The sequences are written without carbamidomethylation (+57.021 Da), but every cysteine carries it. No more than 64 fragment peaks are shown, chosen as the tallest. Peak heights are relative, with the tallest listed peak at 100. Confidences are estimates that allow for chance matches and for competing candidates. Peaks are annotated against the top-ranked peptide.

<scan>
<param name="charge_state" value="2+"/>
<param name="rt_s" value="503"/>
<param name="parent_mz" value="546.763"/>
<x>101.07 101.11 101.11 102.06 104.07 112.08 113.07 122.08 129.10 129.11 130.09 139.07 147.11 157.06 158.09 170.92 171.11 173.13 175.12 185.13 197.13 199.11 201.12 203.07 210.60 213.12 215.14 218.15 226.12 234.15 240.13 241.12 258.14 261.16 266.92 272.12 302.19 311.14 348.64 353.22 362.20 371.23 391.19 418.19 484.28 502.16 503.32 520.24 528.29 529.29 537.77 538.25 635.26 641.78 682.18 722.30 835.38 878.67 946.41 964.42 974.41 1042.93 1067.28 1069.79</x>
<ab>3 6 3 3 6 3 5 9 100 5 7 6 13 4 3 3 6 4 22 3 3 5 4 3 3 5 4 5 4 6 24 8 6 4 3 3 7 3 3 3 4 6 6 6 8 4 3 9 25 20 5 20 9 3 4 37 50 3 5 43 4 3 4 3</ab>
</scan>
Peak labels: {"y1": 175.12, "y3": 391.19, "y4": 520.24, "y5": 635.26, "y6": 722.30, "y7": 835.38, "y7(2+)": 418.19, "y8": 964.42, "b2": 258.14, "b3": 371.23, "y1-NH3": 158.09, "y8-H2O": 946.41, "b2-H2O": 240.13, "b2-NH3": 241.12, "b3-H2O": 353.22, "a1": 101.11, "precursor-NH3(2+)": 538.25, "int IS-CO": 173.13, "int IS": 201.12, "int SD": 203.07, "immonium E": 102.06}
Best hit: KEISDETDR - secure
Mods: none | Chemical formula: C43H73N13O20 | Monoisotopic mass: 1091.5095 Da | Intensity explained: 46% | Backbone bonds with an ion: 7 of 8 | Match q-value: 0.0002

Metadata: Origin (species): Marchantia polymorpha. Sample details: run type: fraction series; material: thallus with rhizoids; pooled conditions: Tak-1, Tak-2, Mpfer-1, Mpmri-1; extract: strong cation exchange fractionation; fraction: SCX fraction 6. Proteins were proteolysed with trypsin. Data were collected with HCD fragmentation on Q Exactive Plus.